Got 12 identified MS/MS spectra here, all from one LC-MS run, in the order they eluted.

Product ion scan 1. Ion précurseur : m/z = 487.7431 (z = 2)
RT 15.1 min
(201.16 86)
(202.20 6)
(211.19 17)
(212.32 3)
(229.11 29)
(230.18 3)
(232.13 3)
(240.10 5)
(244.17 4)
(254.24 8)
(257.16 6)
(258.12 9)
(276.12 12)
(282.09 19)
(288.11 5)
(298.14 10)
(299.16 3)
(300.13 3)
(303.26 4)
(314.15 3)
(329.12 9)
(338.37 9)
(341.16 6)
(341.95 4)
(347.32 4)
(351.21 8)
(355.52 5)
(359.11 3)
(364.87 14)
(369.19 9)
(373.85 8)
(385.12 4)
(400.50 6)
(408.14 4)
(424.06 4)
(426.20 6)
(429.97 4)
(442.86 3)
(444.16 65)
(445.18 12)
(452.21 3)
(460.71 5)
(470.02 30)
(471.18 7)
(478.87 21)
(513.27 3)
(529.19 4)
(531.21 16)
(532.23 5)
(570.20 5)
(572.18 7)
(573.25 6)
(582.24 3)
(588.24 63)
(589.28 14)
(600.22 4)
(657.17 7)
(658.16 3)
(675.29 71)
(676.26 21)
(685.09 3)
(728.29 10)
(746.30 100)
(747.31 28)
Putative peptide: EVASGSPAEK - very strong
Error: +0.0 ppm | Explained intensity: 72% | Bonds covered: 4 of 9 | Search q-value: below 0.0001 | Protein: Serine protease Do-like HtrA (htrA, O34358) | Taxon: Bacillus subtilis | Precursor neutral mass: 973.472 Da
Peaks accounted for:
201.16,a2
211.19,b2-H2O
229.11,b2
258.12,y2-H2O
276.12,y2
282.09,b3-H2O
300.13,b3
329.12,y3-H2O or y7-H2O 2+
338.37,y7 2+
359.11,a4
369.19,b4-H2O
444.16,y4 or b5
478.87,precursor-H2O 2+
531.21,y5 or b6
570.20,y6-H2O
588.24,y6
589.28,y6 13C
600.22,a7
675.29,y7
676.26,y7 13C
728.29,y8-H2O
746.30,y8
747.31,y8 13C

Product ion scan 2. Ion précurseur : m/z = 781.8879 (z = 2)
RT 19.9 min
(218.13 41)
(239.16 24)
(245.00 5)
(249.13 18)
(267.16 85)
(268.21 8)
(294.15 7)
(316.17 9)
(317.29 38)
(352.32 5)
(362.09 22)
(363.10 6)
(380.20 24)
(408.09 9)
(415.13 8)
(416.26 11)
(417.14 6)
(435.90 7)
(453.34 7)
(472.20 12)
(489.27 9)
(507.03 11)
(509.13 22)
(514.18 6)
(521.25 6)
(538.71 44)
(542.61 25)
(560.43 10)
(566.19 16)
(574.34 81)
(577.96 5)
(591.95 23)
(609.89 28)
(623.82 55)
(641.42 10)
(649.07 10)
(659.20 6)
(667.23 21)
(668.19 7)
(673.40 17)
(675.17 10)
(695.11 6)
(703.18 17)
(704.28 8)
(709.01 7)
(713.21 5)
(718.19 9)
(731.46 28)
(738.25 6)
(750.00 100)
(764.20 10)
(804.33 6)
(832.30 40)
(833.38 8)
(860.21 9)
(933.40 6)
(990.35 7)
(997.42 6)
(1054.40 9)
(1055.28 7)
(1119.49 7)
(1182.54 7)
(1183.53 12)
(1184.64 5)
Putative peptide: HEIEGHEPM[Oxidation]AVVAK - very strong
Error: +3.4 ppm | Explained intensity: 61% | Bonds covered: 10 of 13 | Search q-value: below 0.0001 | Protein: Bacilliredoxin BrxB (brxB, P54534) | Taxon: Bacillus subtilis | Precursor neutral mass: 1561.761 Da
Peaks accounted for:
218.13,y2
239.16,a2
249.13,b2-H2O
267.16,b2
317.29,y3
352.32,a3
362.09,b3-H2O
380.20,b3
416.26,y4
509.13,b4
538.71,b9 2+
566.19,b5
574.34,b10 2+
623.82,b11 2+
649.07,y12 2+
673.40,b12 2+
703.18,b6
704.28,b6 13C
731.46,y7
804.33,a7
832.30,b7
833.38,b7 13C
997.42,y9
1054.40,y10
1055.28,y10 13C
1119.49,a10
1183.53,y11
1184.64,y11 13C

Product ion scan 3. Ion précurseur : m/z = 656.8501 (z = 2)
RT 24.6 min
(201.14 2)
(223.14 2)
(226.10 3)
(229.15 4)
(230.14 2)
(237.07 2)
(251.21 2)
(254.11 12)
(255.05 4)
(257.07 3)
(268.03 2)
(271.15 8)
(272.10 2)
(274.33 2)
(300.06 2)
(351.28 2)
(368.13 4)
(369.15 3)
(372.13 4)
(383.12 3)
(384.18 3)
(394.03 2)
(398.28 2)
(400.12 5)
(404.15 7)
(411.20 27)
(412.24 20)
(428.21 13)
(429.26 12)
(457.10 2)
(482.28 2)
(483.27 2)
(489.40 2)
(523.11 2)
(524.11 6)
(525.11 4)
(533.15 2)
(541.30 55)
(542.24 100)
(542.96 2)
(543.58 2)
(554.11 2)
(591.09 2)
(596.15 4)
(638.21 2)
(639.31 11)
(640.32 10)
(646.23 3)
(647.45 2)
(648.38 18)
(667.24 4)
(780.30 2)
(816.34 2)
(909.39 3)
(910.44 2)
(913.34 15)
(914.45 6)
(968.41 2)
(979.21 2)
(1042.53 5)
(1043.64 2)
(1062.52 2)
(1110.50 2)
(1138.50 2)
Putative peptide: NREPGLIESAAR - very strong
Error: -2.9 ppm | Explained intensity: 23% | Bonds covered: 7 of 11 | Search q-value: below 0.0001 | Protein: Alanine--anticapsin ligase (bacD, P39641) | Taxon: Bacillus subtilis | Precursor neutral mass: 1311.686 Da
Peaks accounted for:
229.15,y2-NH3
254.11,b2-NH3
271.15,b2
372.13,a3
383.12,b3-NH3
400.12,b3
404.15,y4
533.15,y5
639.31,a6
646.23,y6
667.24,b6
816.34,y8
909.39,b8
910.44,b8 13C
913.34,y9
914.45,y9 13C
1042.53,y10
1043.64,y10 13C
1110.50,a11
1138.50,b11

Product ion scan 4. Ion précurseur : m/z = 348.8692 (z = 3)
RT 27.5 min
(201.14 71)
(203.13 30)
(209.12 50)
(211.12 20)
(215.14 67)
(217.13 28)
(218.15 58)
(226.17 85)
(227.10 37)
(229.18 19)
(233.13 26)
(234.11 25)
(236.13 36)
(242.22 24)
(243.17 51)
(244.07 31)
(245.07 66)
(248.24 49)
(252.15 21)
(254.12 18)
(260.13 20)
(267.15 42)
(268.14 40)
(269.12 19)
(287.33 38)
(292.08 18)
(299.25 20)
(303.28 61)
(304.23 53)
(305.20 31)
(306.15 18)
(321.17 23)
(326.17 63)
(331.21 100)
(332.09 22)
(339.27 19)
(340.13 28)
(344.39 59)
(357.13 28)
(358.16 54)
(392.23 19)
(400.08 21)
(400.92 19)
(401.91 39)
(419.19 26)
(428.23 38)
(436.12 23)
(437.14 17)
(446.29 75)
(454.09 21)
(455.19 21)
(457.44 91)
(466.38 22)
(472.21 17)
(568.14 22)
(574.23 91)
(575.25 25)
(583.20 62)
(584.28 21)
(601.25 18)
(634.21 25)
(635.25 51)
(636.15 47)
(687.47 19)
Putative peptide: LEDIKDIAK - very strong
Error: -0.5 ppm | Explained intensity: 25% | Bonds covered: 7 of 8 | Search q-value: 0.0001 | Protein: Uncharacterized N-acetyltransferase YuaI (yuaI, O32075) | Taxon: Bacillus subtilis | Precursor neutral mass: 1043.586 Da
Peaks accounted for:
215.14,a2
218.15,y2
236.13,b4 2+
243.17,b2
331.21,y3
340.13,b3-H2O
344.39,y6 2+
358.16,b3
401.91,y7 2+
446.29,y4
466.38,y8 2+
687.47,y6

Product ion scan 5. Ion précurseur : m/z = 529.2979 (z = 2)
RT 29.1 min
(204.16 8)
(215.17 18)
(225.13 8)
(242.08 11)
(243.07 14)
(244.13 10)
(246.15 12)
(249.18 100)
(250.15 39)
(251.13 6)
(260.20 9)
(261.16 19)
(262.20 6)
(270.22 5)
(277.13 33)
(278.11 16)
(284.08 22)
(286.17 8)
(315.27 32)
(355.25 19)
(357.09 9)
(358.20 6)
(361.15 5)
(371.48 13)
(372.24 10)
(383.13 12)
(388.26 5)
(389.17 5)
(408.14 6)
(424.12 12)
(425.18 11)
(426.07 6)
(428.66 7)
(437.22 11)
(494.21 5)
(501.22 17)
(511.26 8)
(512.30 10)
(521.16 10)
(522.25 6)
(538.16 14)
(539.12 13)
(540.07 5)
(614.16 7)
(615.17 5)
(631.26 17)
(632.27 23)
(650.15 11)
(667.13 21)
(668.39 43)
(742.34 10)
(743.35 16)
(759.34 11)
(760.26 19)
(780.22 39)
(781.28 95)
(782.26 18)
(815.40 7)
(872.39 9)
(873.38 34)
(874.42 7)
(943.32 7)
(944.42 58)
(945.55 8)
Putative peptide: EINSISVPAK - strong
Error: -0.3 ppm | Explained intensity: 13% | Bonds covered: 5 of 9 | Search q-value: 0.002 | Protein: Putative sugar lactone lactonase YvrE (yvrE, O34940) | Taxon: Bacillus subtilis | Precursor neutral mass: 1056.581 Da
Peaks accounted for:
215.17,a2
225.13,b2-H2O
243.07,b2
315.27,y3
357.09,b3
408.14,y8 2+
501.22,y5
614.16,y6
743.35,b7
815.40,y8

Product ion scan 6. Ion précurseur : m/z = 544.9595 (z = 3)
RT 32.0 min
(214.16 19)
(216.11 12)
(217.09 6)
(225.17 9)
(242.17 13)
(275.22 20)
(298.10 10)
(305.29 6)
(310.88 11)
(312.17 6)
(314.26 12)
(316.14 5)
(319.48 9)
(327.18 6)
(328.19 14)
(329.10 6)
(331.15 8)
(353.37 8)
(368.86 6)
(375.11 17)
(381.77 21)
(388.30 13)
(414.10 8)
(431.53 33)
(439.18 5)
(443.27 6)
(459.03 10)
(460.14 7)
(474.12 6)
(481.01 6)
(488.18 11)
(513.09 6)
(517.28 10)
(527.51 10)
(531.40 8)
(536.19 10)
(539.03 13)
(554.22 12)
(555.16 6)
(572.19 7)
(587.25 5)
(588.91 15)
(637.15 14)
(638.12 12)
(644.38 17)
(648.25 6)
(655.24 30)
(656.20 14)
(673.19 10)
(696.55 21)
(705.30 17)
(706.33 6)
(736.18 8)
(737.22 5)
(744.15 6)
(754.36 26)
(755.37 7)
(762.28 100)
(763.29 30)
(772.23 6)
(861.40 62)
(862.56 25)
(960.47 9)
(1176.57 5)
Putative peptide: QLSQDTVVGGMEIKK - very strong
Error: +0.9 ppm | Explained intensity: 68% | Bonds covered: 11 of 14 | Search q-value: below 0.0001 | Protein: Pulcherriminic acid synthase (cypX, O34926) | Taxon: Bacillus subtilis | Precursor neutral mass: 1631.857 Da
Peaks accounted for:
214.16,a2
225.17,b2-NH3
242.17,b2
275.22,y2
312.17,b3-NH3
353.37,y6 2+
381.77,y7 2+
388.30,y3
431.53,y8 2+
439.18,b4-H2O
481.01,y9 2+
517.28,y4
531.40,y10 2+
539.03,precursor-H2O 3+
554.22,b5-H2O
572.19,b5
588.91,y11 2+
648.25,y5
655.24,b6-H2O
656.20,b6-H2O 13C
673.19,b6
696.55,y13 2+
705.30,y6
706.33,y6 13C
754.36,b7-H2O
755.37,b7-H2O 13C
762.28,y7
763.29,y7 13C
772.23,b7
861.40,y8
862.56,y8 13C
960.47,y9
1176.57,y11

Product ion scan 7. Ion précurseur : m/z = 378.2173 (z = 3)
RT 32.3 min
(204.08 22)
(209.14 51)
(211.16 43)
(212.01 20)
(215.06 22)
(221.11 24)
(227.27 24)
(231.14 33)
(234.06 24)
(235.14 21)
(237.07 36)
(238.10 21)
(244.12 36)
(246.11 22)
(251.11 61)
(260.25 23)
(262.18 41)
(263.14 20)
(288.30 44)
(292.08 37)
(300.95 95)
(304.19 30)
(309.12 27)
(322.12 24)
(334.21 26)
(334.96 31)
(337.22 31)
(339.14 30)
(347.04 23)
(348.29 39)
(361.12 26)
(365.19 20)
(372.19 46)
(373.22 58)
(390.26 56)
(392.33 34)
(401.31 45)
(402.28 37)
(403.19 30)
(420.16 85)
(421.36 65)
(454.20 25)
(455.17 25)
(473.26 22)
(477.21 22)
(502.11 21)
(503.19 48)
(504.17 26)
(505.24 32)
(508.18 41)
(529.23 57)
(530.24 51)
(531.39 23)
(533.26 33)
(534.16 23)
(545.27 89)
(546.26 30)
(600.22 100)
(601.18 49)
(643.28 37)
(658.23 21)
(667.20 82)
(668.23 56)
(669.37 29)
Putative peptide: KSGFLPLQDK - very strong
Error: +1.1 ppm | Explained intensity: 21% | Bonds covered: 5 of 9 | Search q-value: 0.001 | Protein: Polyketide synthase PksL (pksL, Q05470) | Taxon: Bacillus subtilis | Precursor neutral mass: 1131.630 Da
Peaks accounted for:
262.18,y2
300.95,y5 2+
390.26,y3
420.16,b4
503.19,y4
533.26,b5
600.22,y5
601.18,y5 13C

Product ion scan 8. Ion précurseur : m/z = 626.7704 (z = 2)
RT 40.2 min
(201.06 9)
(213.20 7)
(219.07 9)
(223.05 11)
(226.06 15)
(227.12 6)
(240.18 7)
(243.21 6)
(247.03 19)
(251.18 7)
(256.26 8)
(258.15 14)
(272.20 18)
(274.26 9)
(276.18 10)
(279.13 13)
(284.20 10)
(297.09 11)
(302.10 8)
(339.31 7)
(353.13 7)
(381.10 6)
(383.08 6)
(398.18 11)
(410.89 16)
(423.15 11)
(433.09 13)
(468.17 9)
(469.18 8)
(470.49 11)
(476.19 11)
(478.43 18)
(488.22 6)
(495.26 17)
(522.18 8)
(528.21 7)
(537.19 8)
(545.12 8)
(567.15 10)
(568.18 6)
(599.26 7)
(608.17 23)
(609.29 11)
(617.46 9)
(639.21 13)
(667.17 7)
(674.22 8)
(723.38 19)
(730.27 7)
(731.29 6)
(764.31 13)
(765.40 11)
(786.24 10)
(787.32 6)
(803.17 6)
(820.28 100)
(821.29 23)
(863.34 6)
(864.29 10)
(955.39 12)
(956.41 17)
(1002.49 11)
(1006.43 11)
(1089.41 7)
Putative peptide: MDWPDANFEK - very strong
Error: +2.6 ppm | Explained intensity: 38% | Bonds covered: 7 of 9 | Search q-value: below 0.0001 | Protein: 6-carboxyhexanoate--CoA ligase (bioW, P53559) | Taxon: Bacillus subtilis | Precursor neutral mass: 1251.526 Da
Peaks accounted for:
219.07,a2
247.03,b2
276.18,y2
353.13,y6-H2O 2+
410.89,y7 2+
423.15,y3
433.09,b3
537.19,y4
608.17,y5
609.29,y5 13C
723.38,y6
820.28,y7
821.29,y7 13C
1006.43,y8
1089.41,b9-NH3

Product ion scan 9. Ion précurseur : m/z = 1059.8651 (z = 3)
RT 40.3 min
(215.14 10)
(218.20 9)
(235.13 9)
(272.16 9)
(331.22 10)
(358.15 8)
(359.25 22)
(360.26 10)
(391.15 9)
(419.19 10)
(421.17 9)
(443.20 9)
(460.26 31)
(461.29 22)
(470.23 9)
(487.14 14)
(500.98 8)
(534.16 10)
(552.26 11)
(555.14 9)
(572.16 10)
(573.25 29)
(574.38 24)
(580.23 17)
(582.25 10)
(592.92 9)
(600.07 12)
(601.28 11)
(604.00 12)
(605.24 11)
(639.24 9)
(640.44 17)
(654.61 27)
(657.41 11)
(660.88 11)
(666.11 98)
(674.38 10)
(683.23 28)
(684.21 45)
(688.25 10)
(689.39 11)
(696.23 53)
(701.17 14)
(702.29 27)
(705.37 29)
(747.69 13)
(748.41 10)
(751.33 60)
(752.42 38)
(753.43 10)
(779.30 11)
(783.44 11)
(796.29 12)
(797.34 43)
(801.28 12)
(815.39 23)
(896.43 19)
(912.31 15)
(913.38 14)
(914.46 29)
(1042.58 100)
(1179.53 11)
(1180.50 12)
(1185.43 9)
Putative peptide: IASFLENHPAVQTLYYPGSSNHPGHELAK - strong
Error: +1.7 ppm | Explained intensity: 25% | Bonds covered: 10 of 28 | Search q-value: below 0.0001 | Protein: Cystathionine gamma-lyase (mccB, O05394) | Taxon: Bacillus subtilis | Precursor neutral mass: 3176.573 Da
Peaks accounted for:
218.20,y2
272.16,b3
331.22,y3
419.19,b4
443.20,y4-NH3
460.26,y4
666.11,y13 2+
747.69,y14 2+
751.33,y7
752.42,y7 13C
912.31,b8
1179.53,b11

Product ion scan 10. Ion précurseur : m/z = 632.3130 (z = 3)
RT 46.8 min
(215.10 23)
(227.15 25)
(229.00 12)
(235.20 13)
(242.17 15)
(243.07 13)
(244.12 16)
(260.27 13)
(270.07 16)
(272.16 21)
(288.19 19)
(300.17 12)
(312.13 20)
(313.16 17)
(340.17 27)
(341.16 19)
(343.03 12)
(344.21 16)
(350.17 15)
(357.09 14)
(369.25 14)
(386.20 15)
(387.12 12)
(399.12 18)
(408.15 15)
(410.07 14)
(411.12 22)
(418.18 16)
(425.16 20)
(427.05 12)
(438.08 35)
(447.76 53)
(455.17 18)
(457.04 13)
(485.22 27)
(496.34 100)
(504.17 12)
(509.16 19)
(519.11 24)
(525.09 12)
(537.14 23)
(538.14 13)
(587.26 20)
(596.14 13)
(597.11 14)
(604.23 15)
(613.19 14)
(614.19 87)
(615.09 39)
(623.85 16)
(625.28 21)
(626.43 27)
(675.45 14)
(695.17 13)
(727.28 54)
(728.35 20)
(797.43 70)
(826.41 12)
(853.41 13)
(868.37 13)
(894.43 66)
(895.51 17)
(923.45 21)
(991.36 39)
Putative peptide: TLEWTVSSPPPEYNFK - strong
Error: +1.2 ppm | Explained intensity: 30% | Bonds covered: 6 of 15 | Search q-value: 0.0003 | Protein: Cytochrome c oxidase subunit 1 (ctaD, P24010) | Taxon: Bacillus subtilis | Precursor neutral mass: 1893.917 Da
Peaks accounted for:
215.10,b2
344.21,b3
408.15,y3
447.76,y7 2+
496.34,y8 2+
613.19,b5-H2O
626.43,precursor-H2O 3+
797.43,y6
894.43,y7
895.51,y7 13C
991.36,y8

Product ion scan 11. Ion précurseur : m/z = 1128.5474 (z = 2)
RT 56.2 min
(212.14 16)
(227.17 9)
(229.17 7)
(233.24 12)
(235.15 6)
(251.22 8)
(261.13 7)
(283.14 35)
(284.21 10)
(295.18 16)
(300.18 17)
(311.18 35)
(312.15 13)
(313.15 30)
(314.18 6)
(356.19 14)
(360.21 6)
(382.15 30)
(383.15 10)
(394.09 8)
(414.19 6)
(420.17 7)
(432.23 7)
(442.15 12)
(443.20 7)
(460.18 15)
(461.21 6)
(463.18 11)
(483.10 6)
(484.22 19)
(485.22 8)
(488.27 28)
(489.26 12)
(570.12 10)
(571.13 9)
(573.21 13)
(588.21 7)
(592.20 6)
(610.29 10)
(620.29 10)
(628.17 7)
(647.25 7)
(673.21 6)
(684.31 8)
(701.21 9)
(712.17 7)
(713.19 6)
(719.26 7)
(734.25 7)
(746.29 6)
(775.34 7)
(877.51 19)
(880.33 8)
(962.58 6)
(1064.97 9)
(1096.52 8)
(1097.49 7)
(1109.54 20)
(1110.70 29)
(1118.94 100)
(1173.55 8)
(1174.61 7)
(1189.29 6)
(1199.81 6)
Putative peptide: GAPNTFIVTDMPFMSYHLSK - strong
Error: +2.1 ppm | Explained intensity: 12% | Bonds covered: 6 of 19 | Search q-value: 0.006 | Protein: 3-methyl-2-oxobutanoate hydroxymethyltransferase (panB, P52996) | Taxon: Bacillus subtilis | Precursor neutral mass: 2255.080 Da
Peaks accounted for:
484.22,y4
485.22,y4 13C
570.12,b6-H2O
588.21,b6
647.25,y5
684.31,b7-NH3
701.21,b7
734.25,y6
1109.54,y9

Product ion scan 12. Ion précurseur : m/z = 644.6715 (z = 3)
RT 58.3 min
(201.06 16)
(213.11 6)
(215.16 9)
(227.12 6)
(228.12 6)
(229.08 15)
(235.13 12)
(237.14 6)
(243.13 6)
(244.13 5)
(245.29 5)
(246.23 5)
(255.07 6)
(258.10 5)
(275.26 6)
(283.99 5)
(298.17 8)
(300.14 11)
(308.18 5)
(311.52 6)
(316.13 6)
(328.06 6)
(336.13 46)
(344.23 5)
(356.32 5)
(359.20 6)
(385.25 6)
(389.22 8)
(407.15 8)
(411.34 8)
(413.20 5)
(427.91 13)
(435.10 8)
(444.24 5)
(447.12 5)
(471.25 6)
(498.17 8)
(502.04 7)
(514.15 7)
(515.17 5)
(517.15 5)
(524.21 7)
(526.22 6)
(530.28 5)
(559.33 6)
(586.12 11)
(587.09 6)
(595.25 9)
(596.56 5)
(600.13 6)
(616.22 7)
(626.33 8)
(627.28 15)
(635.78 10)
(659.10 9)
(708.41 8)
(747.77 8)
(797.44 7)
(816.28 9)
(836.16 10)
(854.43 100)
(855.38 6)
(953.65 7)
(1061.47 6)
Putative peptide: DLAFILADSGLTEPVDQK - strong
Error: +2.0 ppm | Explained intensity: 17% | Bonds covered: 7 of 17 | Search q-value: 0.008 | Protein: Cytochrome c biogenesis protein ResB (resB, P35161) | Taxon: Bacillus subtilis | Precursor neutral mass: 1930.993 Da
Peaks accounted for:
201.06,a2
229.08,b2
258.10,y2-NH3
275.26,y2
300.14,b3
447.12,b4
471.25,y4-H2O
586.12,y5
587.09,y5 13C
595.25,y11 2+
816.28,y7

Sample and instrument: Source species: Bacillus subtilis subsp. subtilis NCIB 3610 = ATCC 6051 = DSM 10. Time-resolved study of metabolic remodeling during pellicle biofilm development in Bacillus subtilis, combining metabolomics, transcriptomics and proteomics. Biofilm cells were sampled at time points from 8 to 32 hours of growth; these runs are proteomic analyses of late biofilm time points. Proteolysis was carried out with trypsin. For these spectra the fragmentation method was HCD. The fragment scans are low resolution (about ±0.5 m/z).